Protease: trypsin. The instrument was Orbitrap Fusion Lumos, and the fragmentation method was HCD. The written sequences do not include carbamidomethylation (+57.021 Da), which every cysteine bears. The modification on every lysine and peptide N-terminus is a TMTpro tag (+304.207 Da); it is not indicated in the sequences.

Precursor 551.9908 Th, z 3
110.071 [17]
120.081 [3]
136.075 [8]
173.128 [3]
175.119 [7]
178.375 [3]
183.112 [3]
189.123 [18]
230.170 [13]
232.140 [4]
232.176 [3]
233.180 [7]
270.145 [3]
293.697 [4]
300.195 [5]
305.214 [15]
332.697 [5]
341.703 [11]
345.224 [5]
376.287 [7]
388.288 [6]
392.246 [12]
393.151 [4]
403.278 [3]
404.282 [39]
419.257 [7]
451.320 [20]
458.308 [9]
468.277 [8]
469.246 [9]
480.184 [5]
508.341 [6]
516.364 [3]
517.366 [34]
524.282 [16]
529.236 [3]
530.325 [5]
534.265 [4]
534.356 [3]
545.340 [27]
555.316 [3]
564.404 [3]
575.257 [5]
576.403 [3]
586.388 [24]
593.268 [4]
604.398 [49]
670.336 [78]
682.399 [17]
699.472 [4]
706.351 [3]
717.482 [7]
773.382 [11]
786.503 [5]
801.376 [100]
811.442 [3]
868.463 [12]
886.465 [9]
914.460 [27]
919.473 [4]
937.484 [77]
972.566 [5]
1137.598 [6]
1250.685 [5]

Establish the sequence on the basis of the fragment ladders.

A precursor at m/z 551.9908 with charge 3+ means a neutral mass of 1652.951 Da.

y series, C-terminal residue first, counted from water plus a proton (19.018):
y1 175.119: +156.101 = R
y2 232.140: +57.021 = G
y3 345.224: +113.084 = L/I
y4 458.308: +113.084 = L/I
y5 545.340: +87.032 = S
y6 682.399: +137.059 = H
y7 811.442: +129.043 = E
y8 868.463: +57.021 = G
y9 937.484: +69.021 = S(-18.01)
y11 1137.598: +200.114 = a gap that fits L/I + S, or T + V (order open)
y12 1250.685: +113.087 = L/I
MH+ exceeds the last y ion by 403.27, corresponding to V with the terminal +304.21

Start at 1.007 (a proton) and follow the b series from the N-terminus:
b1 404.282: +403.275 = V with the terminal +304.21
b2 517.366: +113.084 = L/I
b3 604.398: +87.032 = S
b4 717.482: +113.084 = L/I
b5 786.503: +69.021 = S(-18.01)
b? 972.566: +186.063 = a gap that fits W, or A + D, or E + G (order open)

Sequence matched: VISLS(-18.01)GEHSIIGR (theoretical mass 1652.953 Da). The mass differences alone cannot distinguish L from I.

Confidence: good
Ion assignments:
ion	m/z
y1+	175.119
y2+	232.140
y3+	345.224
y4+	458.308
y5+	545.340
y6+	682.399
y6++	341.703
y7+	811.442
y8+	868.463
y9+	937.484
y9++	469.246
y11+	1137.598
y12+	1250.685
b1+	404.282
b2+	517.366
b3+	604.398
b4+	717.482
b5+	786.503
b7+	972.566
b8++	555.316
y6-H2O++	332.697
y9-H2O+	919.473
b3-H2O+	586.388
b4-H2O+	699.472
a1+	376.287
a3+	576.403
LS(-18.01) internal	183.112
SLS(-18.01) internal	270.145
S(-18.01)GEH internal	393.151
immonium H	110.071
tag ion	305.214